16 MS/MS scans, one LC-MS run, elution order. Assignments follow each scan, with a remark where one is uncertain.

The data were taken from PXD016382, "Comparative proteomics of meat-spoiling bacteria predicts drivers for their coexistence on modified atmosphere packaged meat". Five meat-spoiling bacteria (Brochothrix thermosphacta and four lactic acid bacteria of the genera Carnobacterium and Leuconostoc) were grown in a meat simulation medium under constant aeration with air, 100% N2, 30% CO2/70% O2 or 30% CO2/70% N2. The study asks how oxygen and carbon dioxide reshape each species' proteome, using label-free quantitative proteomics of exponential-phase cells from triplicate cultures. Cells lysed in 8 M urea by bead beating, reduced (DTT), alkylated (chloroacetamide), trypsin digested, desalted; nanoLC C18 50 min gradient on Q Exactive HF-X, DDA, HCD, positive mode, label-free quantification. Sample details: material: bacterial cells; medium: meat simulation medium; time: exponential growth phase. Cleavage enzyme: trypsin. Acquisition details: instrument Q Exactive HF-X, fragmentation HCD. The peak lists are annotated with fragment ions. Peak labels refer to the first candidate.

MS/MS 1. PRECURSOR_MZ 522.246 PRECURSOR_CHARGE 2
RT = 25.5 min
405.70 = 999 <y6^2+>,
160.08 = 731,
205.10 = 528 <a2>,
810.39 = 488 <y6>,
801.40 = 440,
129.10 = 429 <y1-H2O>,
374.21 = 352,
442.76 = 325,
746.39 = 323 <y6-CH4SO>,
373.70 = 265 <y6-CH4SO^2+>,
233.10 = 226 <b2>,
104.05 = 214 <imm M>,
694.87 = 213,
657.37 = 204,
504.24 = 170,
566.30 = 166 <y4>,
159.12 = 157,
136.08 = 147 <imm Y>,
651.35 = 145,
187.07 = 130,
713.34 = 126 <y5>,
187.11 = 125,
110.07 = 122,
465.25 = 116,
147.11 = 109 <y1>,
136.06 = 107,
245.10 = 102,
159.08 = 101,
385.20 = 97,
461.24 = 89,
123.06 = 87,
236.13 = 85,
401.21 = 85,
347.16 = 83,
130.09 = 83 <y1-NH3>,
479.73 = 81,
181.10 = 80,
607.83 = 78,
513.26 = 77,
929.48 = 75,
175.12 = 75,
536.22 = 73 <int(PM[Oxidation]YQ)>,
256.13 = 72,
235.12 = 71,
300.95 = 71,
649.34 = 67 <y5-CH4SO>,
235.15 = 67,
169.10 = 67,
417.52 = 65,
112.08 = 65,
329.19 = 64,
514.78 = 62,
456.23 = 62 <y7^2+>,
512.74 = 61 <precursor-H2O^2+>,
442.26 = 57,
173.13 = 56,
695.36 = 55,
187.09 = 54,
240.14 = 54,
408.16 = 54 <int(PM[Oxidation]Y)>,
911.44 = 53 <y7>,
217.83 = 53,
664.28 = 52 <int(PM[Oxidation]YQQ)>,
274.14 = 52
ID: MTPM[Oxidation]YQQK with an M+1 precursor
Confidence in the match: 99%
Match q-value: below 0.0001 | Residues the ladder does not order: Y5-Q7

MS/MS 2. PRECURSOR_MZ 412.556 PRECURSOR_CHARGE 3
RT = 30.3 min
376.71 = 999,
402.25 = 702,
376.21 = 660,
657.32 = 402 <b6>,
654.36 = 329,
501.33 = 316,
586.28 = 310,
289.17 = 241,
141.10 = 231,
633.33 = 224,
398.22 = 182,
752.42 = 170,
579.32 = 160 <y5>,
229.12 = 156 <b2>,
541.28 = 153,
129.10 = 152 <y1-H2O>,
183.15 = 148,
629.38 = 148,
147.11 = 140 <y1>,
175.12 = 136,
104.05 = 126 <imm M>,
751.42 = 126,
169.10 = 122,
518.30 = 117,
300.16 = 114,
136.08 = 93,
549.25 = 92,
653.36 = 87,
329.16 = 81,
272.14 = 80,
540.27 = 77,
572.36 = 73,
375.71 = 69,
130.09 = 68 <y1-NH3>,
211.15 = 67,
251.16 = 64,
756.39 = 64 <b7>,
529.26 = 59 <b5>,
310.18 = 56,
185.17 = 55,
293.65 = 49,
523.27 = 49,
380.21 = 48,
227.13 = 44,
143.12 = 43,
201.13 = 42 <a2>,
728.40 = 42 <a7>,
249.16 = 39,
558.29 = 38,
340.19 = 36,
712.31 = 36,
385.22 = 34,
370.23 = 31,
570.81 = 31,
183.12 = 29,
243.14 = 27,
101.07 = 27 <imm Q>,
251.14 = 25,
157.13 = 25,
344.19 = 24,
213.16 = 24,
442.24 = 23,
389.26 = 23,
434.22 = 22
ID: N[Deamidated]LSNVQVMTTK
Confidence in the match: 30%

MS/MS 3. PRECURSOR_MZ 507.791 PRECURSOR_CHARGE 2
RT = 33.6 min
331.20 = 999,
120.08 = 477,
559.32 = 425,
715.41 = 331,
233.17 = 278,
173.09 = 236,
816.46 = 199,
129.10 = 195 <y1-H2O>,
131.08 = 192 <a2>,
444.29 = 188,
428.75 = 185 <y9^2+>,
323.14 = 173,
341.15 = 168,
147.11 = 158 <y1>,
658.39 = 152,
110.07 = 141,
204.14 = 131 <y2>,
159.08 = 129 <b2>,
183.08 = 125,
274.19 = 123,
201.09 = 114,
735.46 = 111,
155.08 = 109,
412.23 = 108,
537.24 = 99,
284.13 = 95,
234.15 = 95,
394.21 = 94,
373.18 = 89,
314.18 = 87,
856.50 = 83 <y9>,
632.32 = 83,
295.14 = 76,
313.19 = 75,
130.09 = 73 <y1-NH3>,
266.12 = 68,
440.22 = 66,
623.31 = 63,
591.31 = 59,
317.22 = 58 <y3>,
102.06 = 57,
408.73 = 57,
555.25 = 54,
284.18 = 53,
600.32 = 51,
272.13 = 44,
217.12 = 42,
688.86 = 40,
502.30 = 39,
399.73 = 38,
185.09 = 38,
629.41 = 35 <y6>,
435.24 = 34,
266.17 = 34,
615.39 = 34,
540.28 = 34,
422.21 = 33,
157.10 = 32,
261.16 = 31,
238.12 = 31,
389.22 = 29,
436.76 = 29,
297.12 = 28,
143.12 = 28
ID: SAGTS[Dehydrated]AQILGK
Confidence in the match: 15%
Other candidates: SAGT[Dehydrated]SAQILGK (confidence 15%)

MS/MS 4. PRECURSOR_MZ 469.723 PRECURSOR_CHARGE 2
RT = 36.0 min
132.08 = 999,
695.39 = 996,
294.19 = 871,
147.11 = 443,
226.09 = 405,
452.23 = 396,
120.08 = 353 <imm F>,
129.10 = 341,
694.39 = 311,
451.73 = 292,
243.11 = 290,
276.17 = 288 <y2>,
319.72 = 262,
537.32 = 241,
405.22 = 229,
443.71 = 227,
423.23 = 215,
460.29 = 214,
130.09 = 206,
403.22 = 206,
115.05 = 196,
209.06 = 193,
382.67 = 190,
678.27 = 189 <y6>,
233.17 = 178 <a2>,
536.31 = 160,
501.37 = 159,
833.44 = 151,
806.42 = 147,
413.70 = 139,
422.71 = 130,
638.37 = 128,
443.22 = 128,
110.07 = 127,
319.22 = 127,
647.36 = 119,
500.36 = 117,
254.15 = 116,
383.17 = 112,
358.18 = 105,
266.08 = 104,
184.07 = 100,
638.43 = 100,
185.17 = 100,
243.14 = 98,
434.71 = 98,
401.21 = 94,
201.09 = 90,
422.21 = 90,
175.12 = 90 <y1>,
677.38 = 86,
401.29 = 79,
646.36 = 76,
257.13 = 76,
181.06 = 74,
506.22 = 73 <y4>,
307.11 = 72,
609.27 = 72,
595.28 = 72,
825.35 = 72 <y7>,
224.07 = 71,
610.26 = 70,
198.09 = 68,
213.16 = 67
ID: LFGDN[Deamidated]DTR
Confidence in the match: 75%

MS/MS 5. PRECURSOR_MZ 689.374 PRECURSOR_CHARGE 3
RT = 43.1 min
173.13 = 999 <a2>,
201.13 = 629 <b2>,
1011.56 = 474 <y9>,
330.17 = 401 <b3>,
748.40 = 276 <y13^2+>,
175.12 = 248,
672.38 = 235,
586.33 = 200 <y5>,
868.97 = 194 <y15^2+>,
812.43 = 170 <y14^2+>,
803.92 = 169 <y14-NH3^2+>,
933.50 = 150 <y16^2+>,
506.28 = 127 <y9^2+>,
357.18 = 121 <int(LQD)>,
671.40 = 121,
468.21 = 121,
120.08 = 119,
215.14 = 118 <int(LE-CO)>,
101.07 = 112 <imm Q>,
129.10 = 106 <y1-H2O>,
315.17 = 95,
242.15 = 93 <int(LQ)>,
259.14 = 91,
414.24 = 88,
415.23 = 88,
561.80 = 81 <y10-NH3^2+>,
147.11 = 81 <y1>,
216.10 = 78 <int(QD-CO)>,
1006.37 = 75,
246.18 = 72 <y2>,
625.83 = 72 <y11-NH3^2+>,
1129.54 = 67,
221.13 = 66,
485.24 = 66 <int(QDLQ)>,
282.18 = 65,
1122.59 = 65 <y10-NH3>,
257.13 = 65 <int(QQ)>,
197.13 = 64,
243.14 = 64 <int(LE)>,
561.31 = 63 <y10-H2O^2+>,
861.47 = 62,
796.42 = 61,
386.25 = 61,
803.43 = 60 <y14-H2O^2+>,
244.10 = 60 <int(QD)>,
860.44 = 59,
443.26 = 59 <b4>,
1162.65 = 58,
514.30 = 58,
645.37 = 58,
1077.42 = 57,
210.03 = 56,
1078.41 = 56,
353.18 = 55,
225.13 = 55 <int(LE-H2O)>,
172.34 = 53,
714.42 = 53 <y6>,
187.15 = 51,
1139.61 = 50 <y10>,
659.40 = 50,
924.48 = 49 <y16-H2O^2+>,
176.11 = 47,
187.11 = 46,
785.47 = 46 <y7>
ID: SLELQDLQQPEAKPNEVK
Confidence in the match: 75%

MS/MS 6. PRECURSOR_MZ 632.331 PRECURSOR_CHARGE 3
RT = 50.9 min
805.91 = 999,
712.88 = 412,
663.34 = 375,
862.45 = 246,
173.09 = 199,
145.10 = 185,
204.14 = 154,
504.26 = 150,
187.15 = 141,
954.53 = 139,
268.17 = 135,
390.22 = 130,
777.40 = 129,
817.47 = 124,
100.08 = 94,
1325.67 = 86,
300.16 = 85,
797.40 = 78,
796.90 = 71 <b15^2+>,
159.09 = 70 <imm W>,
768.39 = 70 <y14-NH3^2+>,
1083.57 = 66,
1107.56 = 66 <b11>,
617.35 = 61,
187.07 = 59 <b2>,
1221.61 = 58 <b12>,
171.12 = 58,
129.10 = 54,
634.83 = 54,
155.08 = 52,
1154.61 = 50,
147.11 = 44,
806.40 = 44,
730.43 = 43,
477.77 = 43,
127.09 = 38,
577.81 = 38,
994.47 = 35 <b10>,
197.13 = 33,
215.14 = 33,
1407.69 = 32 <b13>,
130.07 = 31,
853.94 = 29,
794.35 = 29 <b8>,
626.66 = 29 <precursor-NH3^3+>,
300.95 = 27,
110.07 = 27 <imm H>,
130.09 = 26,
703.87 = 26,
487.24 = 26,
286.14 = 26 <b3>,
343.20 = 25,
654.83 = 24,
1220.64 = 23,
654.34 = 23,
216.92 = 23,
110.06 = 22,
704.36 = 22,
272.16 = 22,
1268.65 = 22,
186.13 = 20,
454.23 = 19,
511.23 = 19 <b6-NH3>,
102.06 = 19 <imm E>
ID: GEVGNAEHSLINWGKAGR
Confidence in the match: 35%

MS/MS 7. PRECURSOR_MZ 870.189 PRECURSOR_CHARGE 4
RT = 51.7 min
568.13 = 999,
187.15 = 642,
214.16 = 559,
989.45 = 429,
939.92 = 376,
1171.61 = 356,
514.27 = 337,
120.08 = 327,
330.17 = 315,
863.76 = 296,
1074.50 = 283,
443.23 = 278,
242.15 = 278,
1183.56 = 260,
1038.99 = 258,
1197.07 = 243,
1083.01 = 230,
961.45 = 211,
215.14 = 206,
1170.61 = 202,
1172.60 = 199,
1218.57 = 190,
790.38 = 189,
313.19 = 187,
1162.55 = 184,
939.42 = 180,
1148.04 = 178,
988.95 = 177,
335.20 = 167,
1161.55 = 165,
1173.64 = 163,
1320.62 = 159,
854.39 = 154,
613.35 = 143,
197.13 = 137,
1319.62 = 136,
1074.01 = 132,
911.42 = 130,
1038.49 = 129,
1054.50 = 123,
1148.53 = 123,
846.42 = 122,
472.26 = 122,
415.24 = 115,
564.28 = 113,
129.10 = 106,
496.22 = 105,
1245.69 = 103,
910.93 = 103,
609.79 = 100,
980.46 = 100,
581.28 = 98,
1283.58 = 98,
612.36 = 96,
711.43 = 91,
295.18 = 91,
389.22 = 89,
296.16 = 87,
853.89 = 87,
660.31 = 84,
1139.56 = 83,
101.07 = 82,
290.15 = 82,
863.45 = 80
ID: unknown

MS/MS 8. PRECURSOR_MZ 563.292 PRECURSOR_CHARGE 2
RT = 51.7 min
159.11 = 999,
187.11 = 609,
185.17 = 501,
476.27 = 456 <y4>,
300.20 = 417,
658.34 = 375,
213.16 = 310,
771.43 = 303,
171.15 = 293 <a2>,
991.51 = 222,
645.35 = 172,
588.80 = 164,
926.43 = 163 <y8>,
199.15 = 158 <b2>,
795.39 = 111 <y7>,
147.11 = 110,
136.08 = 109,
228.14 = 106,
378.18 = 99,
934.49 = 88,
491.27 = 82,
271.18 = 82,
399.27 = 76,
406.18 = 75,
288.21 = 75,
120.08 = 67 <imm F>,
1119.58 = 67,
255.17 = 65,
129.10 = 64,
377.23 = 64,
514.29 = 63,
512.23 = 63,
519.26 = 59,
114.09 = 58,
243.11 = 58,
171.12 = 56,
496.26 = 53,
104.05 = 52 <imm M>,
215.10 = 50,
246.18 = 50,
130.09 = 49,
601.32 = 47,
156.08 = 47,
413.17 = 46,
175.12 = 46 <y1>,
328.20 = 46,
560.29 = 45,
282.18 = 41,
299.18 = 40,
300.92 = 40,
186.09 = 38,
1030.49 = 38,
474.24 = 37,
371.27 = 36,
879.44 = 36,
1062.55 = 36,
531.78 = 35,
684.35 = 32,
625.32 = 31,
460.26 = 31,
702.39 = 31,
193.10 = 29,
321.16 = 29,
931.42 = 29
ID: VVMGFDPGFR with an M+1 precursor
Confidence in the match: 60%

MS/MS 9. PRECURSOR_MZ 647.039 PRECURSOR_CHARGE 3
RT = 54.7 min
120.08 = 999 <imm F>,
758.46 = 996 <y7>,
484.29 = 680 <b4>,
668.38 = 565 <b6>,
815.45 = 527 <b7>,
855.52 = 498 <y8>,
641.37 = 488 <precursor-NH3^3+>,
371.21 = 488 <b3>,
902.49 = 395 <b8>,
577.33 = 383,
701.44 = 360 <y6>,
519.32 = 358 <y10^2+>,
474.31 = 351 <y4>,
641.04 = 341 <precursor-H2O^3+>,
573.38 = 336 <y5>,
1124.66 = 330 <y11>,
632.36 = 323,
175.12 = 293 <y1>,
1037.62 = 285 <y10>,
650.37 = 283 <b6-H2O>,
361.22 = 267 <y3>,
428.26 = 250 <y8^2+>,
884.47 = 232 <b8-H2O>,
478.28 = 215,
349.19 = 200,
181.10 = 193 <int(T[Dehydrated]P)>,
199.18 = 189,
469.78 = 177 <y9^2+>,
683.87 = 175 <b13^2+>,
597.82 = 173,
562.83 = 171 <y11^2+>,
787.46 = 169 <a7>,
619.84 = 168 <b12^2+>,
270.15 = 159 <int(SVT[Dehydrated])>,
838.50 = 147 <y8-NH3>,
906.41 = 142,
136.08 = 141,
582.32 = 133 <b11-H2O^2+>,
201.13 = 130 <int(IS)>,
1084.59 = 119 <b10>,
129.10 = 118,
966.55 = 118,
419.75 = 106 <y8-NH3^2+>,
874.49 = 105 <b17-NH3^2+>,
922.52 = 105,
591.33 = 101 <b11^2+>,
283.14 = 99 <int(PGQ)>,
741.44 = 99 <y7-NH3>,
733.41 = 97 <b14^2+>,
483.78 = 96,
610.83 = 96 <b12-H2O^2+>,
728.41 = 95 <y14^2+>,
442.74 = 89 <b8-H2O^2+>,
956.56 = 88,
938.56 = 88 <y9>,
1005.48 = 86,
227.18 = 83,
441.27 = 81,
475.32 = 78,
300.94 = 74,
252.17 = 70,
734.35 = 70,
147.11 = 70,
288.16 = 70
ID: RVDIPSFSVT[Dehydrated]PGQVISVR
Confidence in the match: 85%
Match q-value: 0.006 | Residues the ladder does not order: R1-D3, P5-S6, S16-V17

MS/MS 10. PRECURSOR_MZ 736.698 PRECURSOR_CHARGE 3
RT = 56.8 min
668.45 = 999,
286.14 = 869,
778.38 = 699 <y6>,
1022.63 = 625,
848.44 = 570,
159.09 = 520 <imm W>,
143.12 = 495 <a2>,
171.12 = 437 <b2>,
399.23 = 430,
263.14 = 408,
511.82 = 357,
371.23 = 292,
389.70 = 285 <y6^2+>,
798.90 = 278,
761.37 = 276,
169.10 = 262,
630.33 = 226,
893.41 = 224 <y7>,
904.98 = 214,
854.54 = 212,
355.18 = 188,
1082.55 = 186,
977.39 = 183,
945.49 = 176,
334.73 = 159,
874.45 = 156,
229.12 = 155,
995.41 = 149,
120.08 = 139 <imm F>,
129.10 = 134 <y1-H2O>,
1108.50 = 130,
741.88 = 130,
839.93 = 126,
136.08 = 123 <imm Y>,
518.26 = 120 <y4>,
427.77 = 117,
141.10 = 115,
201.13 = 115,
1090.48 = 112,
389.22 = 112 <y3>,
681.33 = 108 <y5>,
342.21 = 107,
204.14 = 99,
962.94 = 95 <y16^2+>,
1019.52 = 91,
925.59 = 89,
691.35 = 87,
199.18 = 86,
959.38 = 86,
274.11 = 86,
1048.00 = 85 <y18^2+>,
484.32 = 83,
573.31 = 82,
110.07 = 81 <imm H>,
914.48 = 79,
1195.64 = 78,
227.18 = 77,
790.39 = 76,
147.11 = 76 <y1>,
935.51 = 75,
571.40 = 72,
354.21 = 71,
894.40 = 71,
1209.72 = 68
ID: LGLGFWHNFGSVDPYENQK
Confidence in the match: 99%
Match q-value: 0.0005 | Residues the ladder does not order: G4-V12, N17-Q18

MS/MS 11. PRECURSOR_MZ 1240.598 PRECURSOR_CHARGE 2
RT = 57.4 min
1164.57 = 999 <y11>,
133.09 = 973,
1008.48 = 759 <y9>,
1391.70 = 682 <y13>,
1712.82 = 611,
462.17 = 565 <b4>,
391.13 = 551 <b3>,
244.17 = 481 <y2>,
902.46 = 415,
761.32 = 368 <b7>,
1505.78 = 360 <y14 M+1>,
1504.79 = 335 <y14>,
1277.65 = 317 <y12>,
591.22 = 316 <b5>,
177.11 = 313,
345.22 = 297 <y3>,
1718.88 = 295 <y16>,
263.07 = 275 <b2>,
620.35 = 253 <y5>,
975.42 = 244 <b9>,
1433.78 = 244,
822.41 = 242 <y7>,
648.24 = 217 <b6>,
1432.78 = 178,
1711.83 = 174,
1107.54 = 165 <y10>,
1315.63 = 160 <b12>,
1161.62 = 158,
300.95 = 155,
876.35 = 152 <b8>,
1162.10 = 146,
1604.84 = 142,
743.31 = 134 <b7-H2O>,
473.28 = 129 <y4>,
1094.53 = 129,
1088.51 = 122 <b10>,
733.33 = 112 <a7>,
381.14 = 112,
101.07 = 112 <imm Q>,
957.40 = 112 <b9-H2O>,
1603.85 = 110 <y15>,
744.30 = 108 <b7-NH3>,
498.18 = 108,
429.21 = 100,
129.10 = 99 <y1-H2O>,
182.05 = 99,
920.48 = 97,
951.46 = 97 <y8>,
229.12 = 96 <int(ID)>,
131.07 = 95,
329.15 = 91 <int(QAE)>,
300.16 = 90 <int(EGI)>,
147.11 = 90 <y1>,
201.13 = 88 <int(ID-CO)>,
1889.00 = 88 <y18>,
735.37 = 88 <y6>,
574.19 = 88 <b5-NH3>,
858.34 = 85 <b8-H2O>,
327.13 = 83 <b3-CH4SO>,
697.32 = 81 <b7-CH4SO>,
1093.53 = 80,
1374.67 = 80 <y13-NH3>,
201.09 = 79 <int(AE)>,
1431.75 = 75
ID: DM[Oxidation]QAEGIDVINLGVGESDFQTPK with an M+1 precursor
Confidence in the match: 99%
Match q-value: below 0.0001 | Residues the ladder does not order: D1-M2

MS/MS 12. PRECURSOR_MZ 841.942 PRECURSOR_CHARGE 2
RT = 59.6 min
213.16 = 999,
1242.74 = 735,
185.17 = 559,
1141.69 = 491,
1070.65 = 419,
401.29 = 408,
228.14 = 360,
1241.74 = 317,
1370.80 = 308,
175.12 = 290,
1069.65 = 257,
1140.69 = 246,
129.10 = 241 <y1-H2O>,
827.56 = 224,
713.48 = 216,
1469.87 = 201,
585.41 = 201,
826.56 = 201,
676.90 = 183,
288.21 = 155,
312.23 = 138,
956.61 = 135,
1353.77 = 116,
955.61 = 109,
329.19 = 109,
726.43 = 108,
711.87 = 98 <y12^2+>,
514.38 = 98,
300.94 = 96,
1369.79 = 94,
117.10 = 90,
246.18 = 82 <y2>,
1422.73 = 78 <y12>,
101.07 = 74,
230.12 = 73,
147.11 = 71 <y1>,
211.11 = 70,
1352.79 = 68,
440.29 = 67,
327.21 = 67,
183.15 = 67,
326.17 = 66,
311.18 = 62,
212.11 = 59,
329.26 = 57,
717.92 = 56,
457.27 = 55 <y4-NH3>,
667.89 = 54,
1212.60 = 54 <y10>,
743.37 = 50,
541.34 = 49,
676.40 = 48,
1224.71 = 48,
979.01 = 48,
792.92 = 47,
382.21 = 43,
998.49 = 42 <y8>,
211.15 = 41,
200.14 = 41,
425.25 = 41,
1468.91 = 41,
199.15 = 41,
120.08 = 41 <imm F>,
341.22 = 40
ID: KMPLDVDFDFIDVK with an M+1 precursor
Confidence in the match: 65%

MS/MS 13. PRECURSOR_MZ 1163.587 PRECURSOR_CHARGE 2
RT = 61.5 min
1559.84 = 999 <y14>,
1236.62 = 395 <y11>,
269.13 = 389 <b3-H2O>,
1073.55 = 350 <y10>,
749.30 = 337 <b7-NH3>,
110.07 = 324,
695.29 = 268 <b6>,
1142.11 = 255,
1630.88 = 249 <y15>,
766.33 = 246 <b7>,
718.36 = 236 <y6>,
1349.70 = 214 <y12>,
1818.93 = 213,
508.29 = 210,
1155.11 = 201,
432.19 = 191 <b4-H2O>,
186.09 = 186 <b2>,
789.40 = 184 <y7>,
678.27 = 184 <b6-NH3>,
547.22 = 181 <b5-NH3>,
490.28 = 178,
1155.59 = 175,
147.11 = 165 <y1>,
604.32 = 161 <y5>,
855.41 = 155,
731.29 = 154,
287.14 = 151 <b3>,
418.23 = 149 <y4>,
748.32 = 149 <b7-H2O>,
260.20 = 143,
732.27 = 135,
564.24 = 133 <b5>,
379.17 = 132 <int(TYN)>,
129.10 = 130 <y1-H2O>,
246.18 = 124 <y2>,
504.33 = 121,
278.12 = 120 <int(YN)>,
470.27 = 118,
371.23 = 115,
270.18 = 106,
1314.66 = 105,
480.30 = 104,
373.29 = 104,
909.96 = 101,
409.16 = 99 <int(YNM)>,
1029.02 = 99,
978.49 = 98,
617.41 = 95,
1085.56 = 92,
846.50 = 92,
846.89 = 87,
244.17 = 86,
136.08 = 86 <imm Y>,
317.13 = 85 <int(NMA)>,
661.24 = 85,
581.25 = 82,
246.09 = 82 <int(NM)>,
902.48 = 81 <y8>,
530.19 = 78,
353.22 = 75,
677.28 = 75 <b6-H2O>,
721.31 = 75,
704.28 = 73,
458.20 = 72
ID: NATYNMAPIIYGNLANWGDVK with an M+1 precursor
Confidence in the match: 99%
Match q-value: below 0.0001 | Residues the ladder does not order: N1-A2, Y4-N5, P8-I9, G12-N13, G18-D19

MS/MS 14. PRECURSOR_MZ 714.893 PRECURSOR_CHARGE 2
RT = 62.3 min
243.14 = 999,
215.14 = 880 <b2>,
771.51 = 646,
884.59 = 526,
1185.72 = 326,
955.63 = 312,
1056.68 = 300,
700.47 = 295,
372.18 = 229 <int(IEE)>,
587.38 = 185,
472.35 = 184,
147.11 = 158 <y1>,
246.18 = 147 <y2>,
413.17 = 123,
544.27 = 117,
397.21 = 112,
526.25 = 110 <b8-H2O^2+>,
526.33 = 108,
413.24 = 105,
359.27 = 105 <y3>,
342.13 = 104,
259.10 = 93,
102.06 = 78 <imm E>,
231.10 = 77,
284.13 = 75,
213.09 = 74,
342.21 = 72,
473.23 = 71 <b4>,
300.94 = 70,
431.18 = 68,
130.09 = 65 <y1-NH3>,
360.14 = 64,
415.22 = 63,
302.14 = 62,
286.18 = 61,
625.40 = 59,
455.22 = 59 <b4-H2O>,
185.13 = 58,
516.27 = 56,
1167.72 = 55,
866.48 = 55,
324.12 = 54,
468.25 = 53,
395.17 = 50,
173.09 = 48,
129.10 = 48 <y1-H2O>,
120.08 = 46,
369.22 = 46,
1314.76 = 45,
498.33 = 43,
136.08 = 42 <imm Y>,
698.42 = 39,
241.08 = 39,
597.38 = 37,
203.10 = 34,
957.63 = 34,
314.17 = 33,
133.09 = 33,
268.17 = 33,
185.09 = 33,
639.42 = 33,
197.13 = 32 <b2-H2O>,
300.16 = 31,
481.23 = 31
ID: TIEERYNYLVK with an M+1 precursor
Confidence in the match: 99%
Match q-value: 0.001 | Residues the ladder does not order: T1-I2, R5-Y8

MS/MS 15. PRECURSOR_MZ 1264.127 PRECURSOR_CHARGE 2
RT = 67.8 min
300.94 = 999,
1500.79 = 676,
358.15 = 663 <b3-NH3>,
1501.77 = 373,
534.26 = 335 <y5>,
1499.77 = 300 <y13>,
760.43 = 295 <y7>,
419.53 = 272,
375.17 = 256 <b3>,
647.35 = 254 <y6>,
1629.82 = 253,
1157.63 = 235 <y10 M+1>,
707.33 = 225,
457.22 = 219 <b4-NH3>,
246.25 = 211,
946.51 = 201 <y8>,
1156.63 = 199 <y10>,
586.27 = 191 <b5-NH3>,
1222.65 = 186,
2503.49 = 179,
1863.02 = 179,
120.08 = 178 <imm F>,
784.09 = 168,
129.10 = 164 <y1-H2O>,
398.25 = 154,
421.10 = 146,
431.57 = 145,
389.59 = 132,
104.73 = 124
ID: QVM[Oxidation]VEFFEPDMPIWLINDTGK with an M+2 precursor
Confidence in the match: 90%
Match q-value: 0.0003 | Residues the ladder does not order: Q1-M3, V4-E8, P9-M11, P12-I13, N17-K21

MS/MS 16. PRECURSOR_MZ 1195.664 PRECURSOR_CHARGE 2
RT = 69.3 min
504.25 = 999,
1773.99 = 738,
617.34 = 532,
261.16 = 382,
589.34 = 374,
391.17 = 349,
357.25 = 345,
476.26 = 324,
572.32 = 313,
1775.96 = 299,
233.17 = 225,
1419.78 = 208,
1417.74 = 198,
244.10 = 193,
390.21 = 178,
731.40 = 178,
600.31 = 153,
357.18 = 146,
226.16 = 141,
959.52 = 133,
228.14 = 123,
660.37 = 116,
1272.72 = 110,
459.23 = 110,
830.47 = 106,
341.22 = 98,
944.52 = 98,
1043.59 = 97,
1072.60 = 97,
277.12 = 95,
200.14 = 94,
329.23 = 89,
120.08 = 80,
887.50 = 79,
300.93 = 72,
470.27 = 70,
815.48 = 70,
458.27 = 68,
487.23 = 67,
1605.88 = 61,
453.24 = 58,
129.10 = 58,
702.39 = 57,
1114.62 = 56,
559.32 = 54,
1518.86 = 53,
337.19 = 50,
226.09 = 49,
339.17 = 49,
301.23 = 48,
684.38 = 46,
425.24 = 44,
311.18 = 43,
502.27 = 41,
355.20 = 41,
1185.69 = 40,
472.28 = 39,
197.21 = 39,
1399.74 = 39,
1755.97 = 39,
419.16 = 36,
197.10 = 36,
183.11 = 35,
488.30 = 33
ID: no peptide assigned